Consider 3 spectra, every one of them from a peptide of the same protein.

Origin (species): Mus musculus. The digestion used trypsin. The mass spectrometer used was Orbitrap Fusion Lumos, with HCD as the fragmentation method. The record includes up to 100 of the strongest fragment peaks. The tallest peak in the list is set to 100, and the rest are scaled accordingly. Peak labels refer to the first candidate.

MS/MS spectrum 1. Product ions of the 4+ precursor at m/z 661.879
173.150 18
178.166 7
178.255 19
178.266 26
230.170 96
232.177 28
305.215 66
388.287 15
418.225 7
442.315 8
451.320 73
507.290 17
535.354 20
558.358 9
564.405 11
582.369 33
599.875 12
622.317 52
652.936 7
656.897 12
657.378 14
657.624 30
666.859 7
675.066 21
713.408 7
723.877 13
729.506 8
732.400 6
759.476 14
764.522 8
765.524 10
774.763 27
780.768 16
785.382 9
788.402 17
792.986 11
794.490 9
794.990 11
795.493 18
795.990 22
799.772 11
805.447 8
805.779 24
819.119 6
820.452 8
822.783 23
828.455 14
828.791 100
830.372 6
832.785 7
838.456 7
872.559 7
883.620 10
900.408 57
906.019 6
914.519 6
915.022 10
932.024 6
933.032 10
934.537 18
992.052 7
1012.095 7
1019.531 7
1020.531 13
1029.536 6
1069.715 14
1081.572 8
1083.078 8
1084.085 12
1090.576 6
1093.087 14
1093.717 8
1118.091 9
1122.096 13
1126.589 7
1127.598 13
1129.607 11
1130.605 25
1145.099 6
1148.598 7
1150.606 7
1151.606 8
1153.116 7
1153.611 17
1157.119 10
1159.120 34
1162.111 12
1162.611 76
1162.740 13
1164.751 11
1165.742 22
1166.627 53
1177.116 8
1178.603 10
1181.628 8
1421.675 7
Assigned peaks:
mz,ion
451.320,y1
883.620,y2
442.315,y2++
535.354,y3++
599.875,y4++
656.897,y5++
582.369,y6+++
1012.095,y8++
675.066,y8+++
713.408,y9+++
507.290,b1
622.317,b2
785.382,b3
900.408,b4
666.859,b5++
723.877,b6++
788.402,b7++
657.378,p-H2O++++
657.624,p-NH3++++
305.215,whole tag
Best candidate: [+304.2071]-W[+15.9949]DYDK[+304.2071]NEWK[+304.2071]K[+304.2071] - probable, 90%

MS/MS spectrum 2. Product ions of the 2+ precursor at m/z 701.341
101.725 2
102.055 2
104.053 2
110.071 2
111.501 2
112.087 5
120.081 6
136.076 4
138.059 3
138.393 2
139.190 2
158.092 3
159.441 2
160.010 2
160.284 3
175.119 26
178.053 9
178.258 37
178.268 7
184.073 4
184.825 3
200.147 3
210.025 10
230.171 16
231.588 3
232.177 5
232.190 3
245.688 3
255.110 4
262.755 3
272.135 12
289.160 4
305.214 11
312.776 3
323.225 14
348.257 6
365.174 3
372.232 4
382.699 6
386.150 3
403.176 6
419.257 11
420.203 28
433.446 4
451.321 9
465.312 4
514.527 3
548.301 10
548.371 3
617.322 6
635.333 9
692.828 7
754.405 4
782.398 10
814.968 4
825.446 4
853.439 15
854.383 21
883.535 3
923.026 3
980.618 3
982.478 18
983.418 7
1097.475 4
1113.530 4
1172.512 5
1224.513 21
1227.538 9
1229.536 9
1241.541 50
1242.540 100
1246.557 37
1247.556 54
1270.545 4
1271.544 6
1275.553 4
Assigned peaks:
mz,ion
175.119,y1
289.160,y2
420.203,y3
854.383,y7
983.418,y8
419.257,b1
548.301,b2
635.333,b3
782.398,b4
853.439,b5
982.478,b6
1113.530,b7
158.092,y1-NH3
272.135,y2-NH3
403.176,y3-NH3
617.322,b3-H2O
754.405,a4
825.446,a5
692.828,p-NH3++
102.055,imm. E
104.053,imm. M
112.087,imm. R-NH3
120.081,imm. F
305.214,whole tag
Best candidate: [+304.2071]-NESFAEMNR - confident, 99%

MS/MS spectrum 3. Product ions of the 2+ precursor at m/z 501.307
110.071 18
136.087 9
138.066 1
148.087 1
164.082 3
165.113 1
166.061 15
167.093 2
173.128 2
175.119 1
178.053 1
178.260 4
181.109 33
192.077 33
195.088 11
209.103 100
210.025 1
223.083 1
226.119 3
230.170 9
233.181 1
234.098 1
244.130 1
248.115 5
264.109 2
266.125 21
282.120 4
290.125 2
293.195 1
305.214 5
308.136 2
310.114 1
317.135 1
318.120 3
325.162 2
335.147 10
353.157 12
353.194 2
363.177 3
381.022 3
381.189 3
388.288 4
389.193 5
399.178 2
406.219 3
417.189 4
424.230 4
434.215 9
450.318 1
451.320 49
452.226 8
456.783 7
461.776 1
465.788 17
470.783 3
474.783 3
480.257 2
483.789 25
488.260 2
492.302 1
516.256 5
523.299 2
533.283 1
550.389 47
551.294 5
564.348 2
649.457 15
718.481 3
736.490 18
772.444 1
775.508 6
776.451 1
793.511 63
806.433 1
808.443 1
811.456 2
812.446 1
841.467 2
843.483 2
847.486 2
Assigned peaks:
mz,ion
451.320,y1
550.389,y2
649.457,y3
736.490,y4
793.511,y5
465.788,y6++
209.103,b2
266.125,b3
353.157,b4
452.226,b5
551.294,b6
718.481,y4-H2O
775.508,y5-H2O
456.783,y6-H2O++
248.115,b3-H2O
335.147,b4-H2O
434.215,b5-H2O
533.283,b6-H2O
181.109,a2
325.162,a4
424.230,a5
523.299,a6
492.302,p-H2O++
167.093,internal HG-CO
195.088,internal HG
226.119,internal GSV-H2O
244.130,internal GSV
264.109,internal HGS-H2O
282.120,internal HGS
381.189,internal HGSV
110.071,imm. H
305.214,whole tag
Best candidate: AHGSVVK[+304.2071] - confident, 99%

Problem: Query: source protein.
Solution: Cytochrome c oxidase subunit 4 isoform 1, mitochondrial (Cox4i1, P19783).

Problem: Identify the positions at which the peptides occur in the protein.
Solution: AHGSVVK (23-29), NESFAEMNR (87-95), WDYDKNEWKK (160-169).

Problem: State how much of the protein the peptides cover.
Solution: Coverage by residue: 26 of 169 (15%).